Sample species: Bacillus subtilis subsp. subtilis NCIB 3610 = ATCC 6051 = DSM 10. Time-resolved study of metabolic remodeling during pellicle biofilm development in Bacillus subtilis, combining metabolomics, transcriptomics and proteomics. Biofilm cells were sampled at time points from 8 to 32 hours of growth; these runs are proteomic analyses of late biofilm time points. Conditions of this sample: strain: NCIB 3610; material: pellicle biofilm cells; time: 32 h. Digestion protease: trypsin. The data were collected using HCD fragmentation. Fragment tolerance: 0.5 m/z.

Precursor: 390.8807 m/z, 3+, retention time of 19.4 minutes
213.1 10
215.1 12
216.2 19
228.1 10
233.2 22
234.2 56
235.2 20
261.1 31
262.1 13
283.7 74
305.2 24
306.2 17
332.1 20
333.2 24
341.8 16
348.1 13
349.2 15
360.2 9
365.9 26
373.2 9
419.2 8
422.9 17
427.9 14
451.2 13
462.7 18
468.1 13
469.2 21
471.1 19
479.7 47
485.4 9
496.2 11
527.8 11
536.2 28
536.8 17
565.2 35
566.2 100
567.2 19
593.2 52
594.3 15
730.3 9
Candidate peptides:
1) VLNNHPYVSK, probability 99%
Modified residues: none
Formula: C53H83N15O15
Monoisotopic mass: 1169.6193 Da
Precursor error: +0.8 ppm
Explained intensity: 34%
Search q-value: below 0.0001
Protein match: NTD biosynthesis operon regulator NtdR (ntdR, O07567)
Species: Bacillus subtilis
Observed mass: 1169.620 Da
Peak assignments: y2 = 234.2, y3 = 333.2, y4 = 496.2, y5 = 593.2, y6 = 730.3, y6++ = 365.9, y7++ = 422.9, y8++ = 479.7, y9++ = 536.2, b2 = 213.1, b8++ = 469.2, y5 iso1 = 594.3